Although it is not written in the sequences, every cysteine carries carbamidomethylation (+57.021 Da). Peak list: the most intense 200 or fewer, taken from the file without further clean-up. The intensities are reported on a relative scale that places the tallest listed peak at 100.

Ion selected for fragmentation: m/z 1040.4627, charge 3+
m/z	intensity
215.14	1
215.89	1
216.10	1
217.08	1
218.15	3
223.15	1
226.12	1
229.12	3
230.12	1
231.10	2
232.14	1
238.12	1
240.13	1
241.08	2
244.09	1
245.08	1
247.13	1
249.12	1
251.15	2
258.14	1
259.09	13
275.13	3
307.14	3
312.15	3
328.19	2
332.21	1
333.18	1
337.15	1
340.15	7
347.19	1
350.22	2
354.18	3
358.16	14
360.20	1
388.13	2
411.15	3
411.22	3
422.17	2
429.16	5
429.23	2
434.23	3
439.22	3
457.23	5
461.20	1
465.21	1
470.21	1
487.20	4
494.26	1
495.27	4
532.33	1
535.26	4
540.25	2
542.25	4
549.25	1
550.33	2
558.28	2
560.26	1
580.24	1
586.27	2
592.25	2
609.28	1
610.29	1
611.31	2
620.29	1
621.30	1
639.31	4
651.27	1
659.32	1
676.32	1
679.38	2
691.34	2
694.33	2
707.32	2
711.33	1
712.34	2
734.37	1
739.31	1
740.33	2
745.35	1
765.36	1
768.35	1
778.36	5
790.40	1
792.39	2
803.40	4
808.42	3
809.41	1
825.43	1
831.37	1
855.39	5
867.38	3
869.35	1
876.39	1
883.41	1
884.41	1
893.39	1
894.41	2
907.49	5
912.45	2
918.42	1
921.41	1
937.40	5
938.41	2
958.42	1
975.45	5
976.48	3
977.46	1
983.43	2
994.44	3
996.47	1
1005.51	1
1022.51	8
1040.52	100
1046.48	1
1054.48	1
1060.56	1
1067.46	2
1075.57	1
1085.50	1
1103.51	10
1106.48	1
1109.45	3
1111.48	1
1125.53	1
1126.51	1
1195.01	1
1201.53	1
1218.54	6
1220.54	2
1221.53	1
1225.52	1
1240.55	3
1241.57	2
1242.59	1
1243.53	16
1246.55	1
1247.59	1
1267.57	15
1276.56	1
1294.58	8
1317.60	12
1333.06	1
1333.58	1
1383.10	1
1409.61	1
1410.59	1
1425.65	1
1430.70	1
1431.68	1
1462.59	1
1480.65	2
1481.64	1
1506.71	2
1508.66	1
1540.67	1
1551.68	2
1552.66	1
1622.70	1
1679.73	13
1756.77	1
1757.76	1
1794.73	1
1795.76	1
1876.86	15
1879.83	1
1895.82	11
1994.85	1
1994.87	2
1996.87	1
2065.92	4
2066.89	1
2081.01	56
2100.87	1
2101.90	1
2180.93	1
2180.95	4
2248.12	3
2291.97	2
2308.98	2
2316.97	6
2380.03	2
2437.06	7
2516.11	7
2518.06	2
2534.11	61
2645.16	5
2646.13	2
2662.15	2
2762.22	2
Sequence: EEVVEPGAQDAVTDGAAADGKDTDASADTDAK, 99%
Mods: none | Molecular formula: C125H199N35O58 | Monoisotopic mass: 3118.3698 Da | Precursor error: -1.1 ppm | Intensity explained: 37% | Bond coverage: 27 of 31 | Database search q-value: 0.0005 | Taxon: Streptomyces rimosus | Residues whose order the peaks leave open: T13-D14, G20-K21, A31-K32
What each peak is:
m/z 216.10: internal QD-CO
m/z 217.08: internal TD
m/z 218.15: y2
m/z 226.12: internal PGA
m/z 229.12: internal EV
m/z 230.12: internal EV isotope
m/z 231.10: a2
m/z 241.08: b2-H2O
m/z 244.09: internal QD
m/z 259.09: b2
m/z 275.13: y5^2
m/z 328.19: internal EVV
m/z 333.18: y3
m/z 340.15: b3-H2O
m/z 354.18: internal PGAQ
m/z 358.16: b3
m/z 434.23: y4
m/z 439.22: b4-H2O
m/z 457.23: b4
m/z 540.25: internal PGAQDA
m/z 549.25: y5
m/z 558.28: a5
m/z 586.27: b5
m/z 620.29: y6
m/z 707.32: y7
m/z 778.36: y8
m/z 831.37: y18-H2O^2
m/z 893.39: y9
m/z 921.41: y29^3
m/z 994.44: y10
m/z 1054.48: b10
m/z 1109.45: y11
m/z 1220.54: y12-NH3
m/z 1241.57: b26-H2O^2
m/z 1267.57: y27^2
m/z 1276.56: y13-H2O
m/z 1294.58: y13
m/z 1409.61: y14
m/z 1480.65: y15
m/z 1551.68: y16
m/z 1622.70: y17
m/z 1679.73: y18
m/z 1895.82: y20
m/z 1994.87: y21
m/z 2065.92: y22
m/z 2180.95: y23
m/z 2291.97: y24-NH3
m/z 2308.98: y24
m/z 2380.03: y25
m/z 2437.06: y26
m/z 2516.11: y27-H2O
m/z 2534.11: y27
m/z 2645.16: y28-H2O
m/z 2762.22: y29

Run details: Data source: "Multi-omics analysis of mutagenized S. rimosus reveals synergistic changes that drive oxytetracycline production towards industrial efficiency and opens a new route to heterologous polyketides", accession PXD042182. organism=Streptomyces rimosus subsp. rimosus. Digestion protease: trypsin. The peptides were measured on Q Exactive HF. These are deconvoluted peaks, so an ion of higher charge, the precursor included, can appear at its 1+ m/z.